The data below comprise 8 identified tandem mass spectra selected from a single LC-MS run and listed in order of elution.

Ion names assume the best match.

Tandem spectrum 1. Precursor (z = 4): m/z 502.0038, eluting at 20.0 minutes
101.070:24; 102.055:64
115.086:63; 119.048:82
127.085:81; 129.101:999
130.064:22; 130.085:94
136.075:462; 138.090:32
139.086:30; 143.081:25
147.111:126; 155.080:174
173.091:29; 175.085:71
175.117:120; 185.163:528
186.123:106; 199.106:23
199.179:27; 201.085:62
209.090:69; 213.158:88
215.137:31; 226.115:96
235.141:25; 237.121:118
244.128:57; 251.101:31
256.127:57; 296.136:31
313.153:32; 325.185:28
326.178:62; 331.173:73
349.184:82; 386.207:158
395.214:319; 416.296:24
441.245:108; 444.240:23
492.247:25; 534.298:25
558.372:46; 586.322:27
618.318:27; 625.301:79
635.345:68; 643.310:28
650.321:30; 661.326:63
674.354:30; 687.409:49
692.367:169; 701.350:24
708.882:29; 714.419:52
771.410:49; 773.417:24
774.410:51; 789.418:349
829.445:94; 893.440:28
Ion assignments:
y_1	147.111
y_3	416.296
y_7	893.440
y_10^2	650.321
b_2	244.128
b_4	444.240
y_1-H2O	129.101
y_1-NH3	130.085
y_6-CH4SO	714.419
y_7-CH4SO	829.445
y_10-CH4SO^2	618.318
b_2-H2O	226.115
b_3-H2O	325.185
imm(Y)	136.075
First choice: DKVTYVDYKDTNM(+15.99)LRK [90%]
Monoisotopic mass: 2003.9986 Da | Order not fixed by the main ion series: D1-K2, V3-T4, Y5-V6, D7-K9, D10-M13, L14-R15

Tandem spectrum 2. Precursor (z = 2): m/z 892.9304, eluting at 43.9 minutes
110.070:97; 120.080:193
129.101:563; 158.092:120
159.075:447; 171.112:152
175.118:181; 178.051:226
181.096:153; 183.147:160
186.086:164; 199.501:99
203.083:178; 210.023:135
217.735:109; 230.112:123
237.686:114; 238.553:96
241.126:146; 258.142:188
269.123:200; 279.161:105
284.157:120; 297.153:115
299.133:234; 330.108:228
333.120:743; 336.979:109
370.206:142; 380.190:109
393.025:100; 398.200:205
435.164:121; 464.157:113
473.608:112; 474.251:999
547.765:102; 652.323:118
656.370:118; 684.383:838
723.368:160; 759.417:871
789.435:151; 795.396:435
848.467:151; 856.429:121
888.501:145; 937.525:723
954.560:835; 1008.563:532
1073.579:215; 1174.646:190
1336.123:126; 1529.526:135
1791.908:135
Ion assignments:
y_7	789.435
y_8	888.501
y_10	1073.579
b_2	186.086
b_3	333.120
b_4	464.157
y_1-H2O	129.101
y_2-NH3	258.142
b_3-CH4SO	269.123
a_2	158.092
imm(F)	120.080
First choice: NAM(+15.99)MFTGQVATTQLQK [85%]
Monoisotopic mass: 1783.8597 Da | Order not fixed by the main ion series: N1-A2, F5-T6, G7-Q8, A10-K16

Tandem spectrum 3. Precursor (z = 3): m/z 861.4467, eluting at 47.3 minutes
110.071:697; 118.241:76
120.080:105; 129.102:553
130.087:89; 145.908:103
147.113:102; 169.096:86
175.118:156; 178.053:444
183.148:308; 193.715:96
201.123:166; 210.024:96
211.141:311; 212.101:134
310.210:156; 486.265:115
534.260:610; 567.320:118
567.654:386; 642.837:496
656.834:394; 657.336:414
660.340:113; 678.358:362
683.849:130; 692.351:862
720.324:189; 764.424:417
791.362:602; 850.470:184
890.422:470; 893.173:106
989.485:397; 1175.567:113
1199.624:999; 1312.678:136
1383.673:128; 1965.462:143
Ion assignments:
y_1	175.118
y_5	534.260
y_7	720.324
y_8	791.362
y_9	890.422
y_10	989.485
y_12	1199.624
b_11	1312.678
b_11^2	656.834
b_12	1383.673
b_12^2	692.351
b_12-NH3^2	683.849
AP internal	169.096
PL-CO internal	183.148
VT internal	201.123
PL internal	211.141
PLV internal	310.210
REVT internal	486.265
imm(H)	110.071
imm(F)	120.080
b_11^2+i	657.336
First choice: LGEDKREVTFHAPLVVAADGNSTR [90%]
Monoisotopic mass: 2581.3249 Da | Order not fixed by the main ion series: L1-H11, P13-L14, A18-D19, G20-T23

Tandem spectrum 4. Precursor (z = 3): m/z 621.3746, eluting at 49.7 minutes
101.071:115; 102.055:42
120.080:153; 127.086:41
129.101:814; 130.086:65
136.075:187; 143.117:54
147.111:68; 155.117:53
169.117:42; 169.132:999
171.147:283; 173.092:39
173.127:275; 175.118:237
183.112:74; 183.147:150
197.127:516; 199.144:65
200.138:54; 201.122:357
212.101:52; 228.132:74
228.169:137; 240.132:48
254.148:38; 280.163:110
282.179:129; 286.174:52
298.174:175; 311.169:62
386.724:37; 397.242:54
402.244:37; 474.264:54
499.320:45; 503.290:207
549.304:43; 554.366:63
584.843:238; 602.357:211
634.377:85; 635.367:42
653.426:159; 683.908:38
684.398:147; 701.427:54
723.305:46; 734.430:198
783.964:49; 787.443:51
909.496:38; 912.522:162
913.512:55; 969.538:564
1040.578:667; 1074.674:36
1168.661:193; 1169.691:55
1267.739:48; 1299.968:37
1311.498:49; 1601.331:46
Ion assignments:
y_1	175.118
y_3	402.244
y_4	503.290
y_5	602.357
y_6	701.427
y_8	912.522
y_9	969.538
y_10	1040.578
y_11	1168.661
y_11^2	584.843
y_12	1267.739
y_12^2	634.377
y_13^2	683.908
y_14^2	734.430
y_15^2	783.964
b_2	199.144
y_6-NH3	684.398
a_2	171.147
PVT-H2O internal	280.163
PVT internal	298.174
PNV internal	311.169
VPVT internal	397.242
imm(Q)	101.071
First choice: VVPVTVVKAGPNVVTQVR [99%]
Monoisotopic mass: 1861.1149 Da | Order not fixed by the main ion series: P11-N12, Q16-V17

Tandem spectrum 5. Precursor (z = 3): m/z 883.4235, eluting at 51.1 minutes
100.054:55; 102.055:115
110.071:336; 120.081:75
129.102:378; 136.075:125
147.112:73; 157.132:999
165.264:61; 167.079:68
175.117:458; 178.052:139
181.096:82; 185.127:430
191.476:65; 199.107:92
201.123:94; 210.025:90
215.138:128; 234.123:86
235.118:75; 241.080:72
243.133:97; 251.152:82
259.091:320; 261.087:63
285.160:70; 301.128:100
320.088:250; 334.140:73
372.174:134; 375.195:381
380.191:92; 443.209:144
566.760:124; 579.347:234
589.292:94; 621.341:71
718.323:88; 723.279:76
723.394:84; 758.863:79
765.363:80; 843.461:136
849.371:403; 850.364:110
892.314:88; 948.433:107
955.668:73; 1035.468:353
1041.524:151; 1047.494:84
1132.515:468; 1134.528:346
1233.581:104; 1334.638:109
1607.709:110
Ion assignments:
y_1	175.117
y_3	375.195
y_5	589.292
y_6	718.323
y_7	849.371
y_8	948.433
y_9	1035.468
y_10	1132.515
y_10^2	566.760
y_14	1607.709
b_2	185.127
b_4	443.209
b_9	1041.524
b_13^2	758.863
b_7-H2O	723.394
a_2	157.132
PT-H2O internal	181.096
PT internal	199.107
IE-CO internal	215.138
HP internal	235.118
EE-H2O internal	241.080
IE internal	243.133
EE internal	259.091
ME internal	261.087
YH internal	301.128
IEE internal	372.174
imm(E)	102.055
imm(H)	110.071
imm(Y)	136.075
First choice: AIEEIGKYHPTYNPSVMEVDAER [99%]
Monoisotopic mass: 2647.2588 Da | Order not fixed by the main ion series: A1-I2, I5-H9, P10-N13, V19-D20, A21-E22

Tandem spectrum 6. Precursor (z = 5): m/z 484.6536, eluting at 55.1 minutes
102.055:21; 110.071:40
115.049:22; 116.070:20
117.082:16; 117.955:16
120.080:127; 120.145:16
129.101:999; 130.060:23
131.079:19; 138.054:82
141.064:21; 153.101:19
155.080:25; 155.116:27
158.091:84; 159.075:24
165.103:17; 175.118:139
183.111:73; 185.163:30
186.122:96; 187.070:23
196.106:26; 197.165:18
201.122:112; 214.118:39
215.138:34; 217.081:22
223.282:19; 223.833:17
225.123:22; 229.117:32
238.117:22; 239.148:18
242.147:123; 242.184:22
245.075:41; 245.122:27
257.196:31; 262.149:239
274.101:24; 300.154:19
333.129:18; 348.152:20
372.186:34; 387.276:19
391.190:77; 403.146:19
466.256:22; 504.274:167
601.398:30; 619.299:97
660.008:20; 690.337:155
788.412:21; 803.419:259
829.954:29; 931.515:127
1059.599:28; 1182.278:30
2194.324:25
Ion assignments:
y_1	175.118
y_2	262.149
y_3	391.190
y_4	504.274
y_5	619.299
y_6	690.337
y_7	803.419
y_8	931.515
y_8^2	466.256
y_9	1059.599
y_18^3	660.008
b_2	115.049
b_3	214.118
y_1-NH3	158.091
y_2-NH3	245.122
b_3-H2O	196.106
a_3	186.122
SAD internal	274.101
LAD internal	300.154
DGKA internal	372.186
imm(E)	102.055
First choice: GGVLDGKAM(+15.99)SADEIKKLADLESR [99%]
Monoisotopic mass: 2418.2424 Da | Order not fixed by the main ion series: L4-D5, G6-I14

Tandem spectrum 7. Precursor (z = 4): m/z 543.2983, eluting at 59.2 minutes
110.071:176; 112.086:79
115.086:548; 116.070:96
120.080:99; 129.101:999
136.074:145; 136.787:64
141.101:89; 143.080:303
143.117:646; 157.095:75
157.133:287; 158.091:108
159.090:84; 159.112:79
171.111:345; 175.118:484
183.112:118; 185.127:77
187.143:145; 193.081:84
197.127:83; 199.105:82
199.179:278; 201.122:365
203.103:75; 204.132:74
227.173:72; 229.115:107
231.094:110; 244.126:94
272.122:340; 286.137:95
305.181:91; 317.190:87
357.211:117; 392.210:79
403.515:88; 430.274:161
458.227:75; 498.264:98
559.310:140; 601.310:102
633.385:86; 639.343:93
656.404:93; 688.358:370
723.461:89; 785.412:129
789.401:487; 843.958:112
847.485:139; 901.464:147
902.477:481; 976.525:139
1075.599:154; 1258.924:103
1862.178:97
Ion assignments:
y_1	175.118
y_3	317.190
y_4	430.274
y_5	559.310
y_6	688.358
y_7	789.401
y_8	902.477
y_15^2	843.958
y_16^2	901.464
y_16^3	601.310
b_2	143.080
y_1-NH3	158.091
a_2	115.086
imm(R-NH3)	112.086
First choice: AAILDSVREQGKLTEELAAR [99%]
Monoisotopic mass: 2169.1753 Da | Order not fixed by the main ion series: S6-K12
Likely co-fragmented peptide: VAVGDIVEVDKISTGK/3 at m/z 543.97, with b_2 171.111, y_2 204.132, y_3 305.181, y_4 392.210, y_6 633.385, y_8 847.485, y_9 976.525

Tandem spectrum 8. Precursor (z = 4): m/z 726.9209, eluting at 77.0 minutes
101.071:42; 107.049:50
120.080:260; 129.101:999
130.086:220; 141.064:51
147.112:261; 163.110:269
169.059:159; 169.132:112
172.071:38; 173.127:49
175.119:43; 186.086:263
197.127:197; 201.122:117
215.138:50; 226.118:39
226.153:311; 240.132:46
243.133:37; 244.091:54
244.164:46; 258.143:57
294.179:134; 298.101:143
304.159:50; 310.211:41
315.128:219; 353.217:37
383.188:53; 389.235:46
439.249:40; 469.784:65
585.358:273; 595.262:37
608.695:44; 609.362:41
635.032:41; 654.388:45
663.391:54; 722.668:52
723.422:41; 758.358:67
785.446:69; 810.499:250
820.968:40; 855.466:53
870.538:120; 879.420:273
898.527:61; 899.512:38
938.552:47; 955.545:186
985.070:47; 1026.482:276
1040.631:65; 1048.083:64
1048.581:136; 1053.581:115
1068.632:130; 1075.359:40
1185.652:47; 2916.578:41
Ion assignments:
y_1	147.112
y_3	389.235
y_5	585.358
y_7	810.499
y_9	938.552
y_9^2	469.784
y_10	1053.581
b_7	785.446
b_8	898.527
b_9	955.545
b_10	1068.632
b_12^2	663.391
b_20^2	1048.083
y_1-H2O	129.101
y_1-NH3	130.086
y_2-H2O	258.143
b_12-H2O^2	654.388
a_8	870.538
a_10	1040.631
precursor-NH3^4	722.668
GAP internal	226.118
DGA internal	244.091
PVL internal	310.211
PVLE internal	439.249
b_20^2+i	1048.581
First choice: VVRELTSLGLKEAKDLVDGAPKPVLEK [90%]
Monoisotopic mass: 2903.6696 Da | Order not fixed by the main ion series: V1-S7, K11-E12, A13-V17, G19-A20, P21-K22, P23-V24, L25-E26

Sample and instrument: This one is from Streptomyces coelicolor A3(2). YEME cultures treated with 0.25 µg/ml tetracycline for 2 h; 70S ribosomes purified by sucrose gradient, urea denatured, reduced, alkylated, trypsin digested, C18 cleaned; nanoLC C18 100 min gradient, Q Exactive HCD, label-free quantification in MaxQuant. Sample details: strain: A3(2); material: 70S ribosome fraction; genotype: wblC deletion mutant; treatment: tetracycline; dose: 0.25 µg/ml; time: 2 h. Protease used: trypsin. Spectra were recorded on Q Exactive using HCD fragmentation.